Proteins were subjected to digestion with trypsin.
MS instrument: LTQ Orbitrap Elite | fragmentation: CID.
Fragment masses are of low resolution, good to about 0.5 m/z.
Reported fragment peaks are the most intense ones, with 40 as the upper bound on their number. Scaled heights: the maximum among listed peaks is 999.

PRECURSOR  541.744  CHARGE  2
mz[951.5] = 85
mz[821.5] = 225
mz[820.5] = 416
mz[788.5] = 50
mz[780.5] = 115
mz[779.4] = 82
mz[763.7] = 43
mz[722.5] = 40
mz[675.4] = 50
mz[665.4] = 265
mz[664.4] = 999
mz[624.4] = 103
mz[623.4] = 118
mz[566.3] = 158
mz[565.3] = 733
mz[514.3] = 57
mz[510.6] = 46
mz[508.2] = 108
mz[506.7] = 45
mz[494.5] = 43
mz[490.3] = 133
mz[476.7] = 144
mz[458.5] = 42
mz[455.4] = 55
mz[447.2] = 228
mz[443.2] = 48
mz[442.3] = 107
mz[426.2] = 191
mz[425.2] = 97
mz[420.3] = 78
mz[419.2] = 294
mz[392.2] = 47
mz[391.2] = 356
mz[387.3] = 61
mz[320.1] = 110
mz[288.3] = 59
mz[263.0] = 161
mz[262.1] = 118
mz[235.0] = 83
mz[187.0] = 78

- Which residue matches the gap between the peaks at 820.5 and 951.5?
  gap=131.0; residue=methionine (M); residue mass=131.0

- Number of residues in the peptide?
  10 amino acid residues.

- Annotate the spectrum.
  664.4 (y6), 565.3 (y5), 820.5 (y8), 391.2 (a4), 419.2 (b4), 665.4 (y6 iso1), 263.0 (b2), 566.3 (y5 iso1), 476.7 (y9²⁺), 490.3 (y4-H2O or a5), 262.1 (y2), 320.1 (b3), 508.2 (y4), 951.5 (y9), 235.0 (a2), 420.3 (b4 iso1)

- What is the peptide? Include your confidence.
  MMGVVGMDSR
Conf.: 99%